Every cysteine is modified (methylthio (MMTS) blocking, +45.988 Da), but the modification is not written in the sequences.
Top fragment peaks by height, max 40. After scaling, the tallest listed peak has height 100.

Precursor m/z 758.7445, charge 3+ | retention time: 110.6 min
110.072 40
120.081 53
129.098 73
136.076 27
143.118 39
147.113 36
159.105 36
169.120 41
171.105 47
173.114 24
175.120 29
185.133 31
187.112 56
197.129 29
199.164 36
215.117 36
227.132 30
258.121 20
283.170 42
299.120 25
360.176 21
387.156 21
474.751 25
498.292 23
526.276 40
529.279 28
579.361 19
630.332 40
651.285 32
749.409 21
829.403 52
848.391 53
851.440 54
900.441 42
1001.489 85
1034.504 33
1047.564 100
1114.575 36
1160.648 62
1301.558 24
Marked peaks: 147.11 [y1+ +K], 829.40 [y7+], 900.44 [y8+ +A], 1001.49 [y9+ +T], 1114.58 [y10+ +I], 526.28 [b5+], 851.44 [b8+ +PVE], 474.75 [b9++ +P], 1047.56 [b10+ +V], 1160.65 [b11+ +L], 143.12 [a2+], 197.13 [internal-PV], 110.07 [immonium H], 120.08 [immonium F]
Call: GLAFHPVEPVLITASEDHTLK - probable
Mods: none
Explained intensity: 44%
Protein match: Striatin (STRN, A0A8V0Y0R2)
Taxon: Gallus gallus
Measured neutral mass: 2273.212 Da
Stretches of unproven order: G1-H5, P6-E8, S15-L20

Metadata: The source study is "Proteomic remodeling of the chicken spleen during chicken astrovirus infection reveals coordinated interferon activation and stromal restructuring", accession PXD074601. Sample organism: Gallus gallus. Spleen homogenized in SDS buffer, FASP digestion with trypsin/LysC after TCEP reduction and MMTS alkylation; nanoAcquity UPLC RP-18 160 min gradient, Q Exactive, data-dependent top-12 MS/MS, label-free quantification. Protease used: trypsin. Data were collected on Q Exactive.